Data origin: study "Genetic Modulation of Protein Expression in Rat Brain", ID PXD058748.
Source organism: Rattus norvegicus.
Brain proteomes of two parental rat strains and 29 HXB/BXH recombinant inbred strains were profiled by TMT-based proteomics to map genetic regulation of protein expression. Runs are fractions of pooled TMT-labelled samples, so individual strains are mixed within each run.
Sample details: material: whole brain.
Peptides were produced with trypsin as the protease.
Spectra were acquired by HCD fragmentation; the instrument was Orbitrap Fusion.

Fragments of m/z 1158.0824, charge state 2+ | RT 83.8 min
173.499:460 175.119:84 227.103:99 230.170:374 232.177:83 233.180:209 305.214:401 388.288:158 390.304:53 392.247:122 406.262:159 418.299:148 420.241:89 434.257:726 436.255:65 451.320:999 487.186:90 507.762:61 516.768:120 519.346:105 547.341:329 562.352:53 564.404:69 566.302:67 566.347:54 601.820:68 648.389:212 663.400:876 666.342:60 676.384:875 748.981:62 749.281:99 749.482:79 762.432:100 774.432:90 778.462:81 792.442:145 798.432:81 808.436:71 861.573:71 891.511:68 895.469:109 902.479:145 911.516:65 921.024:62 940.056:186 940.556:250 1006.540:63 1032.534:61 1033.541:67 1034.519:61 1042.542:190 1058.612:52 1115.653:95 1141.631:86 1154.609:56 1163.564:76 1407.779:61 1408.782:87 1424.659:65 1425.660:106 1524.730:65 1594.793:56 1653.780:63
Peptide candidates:
1) (tmtpro)-ELEPEMEFDVEPDK(tmtpro) (prob. 99%)
PTMs: a TMTpro tag on the N-terminus and a TMTpro tag on K14 | Elemental formula: C90[13C]14H161N17[15N]4O35S | Precursor mass error: -1.4 ppm | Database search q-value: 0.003 | Source protein: Pinin (Pnn, D3ZAY8) | Residues: 423-436 | Organism: Rattus norvegicus | Order not shown by the fragments: P4-E5, M6-F8
Matched peaks:
- 227.10: int(EP)
- 305.21: tag ion
- 406.26: a1
- 434.26: b1
- 451.32: y1
- 487.19: int(EPEM)
- 519.35: a2
- 547.34: b2
- 566.35: y2
- 648.39: a3
- 663.40: y3
- 676.38: b3
- 749.28: int(PEMEFD)
- 774.43: y4-H2O
- 792.44: y4
- 891.51: y5
- 902.48: b5
- 1006.54: y6
- 1424.66: b9
- 1425.66: b9 M+1
- 1524.73: y10-H2O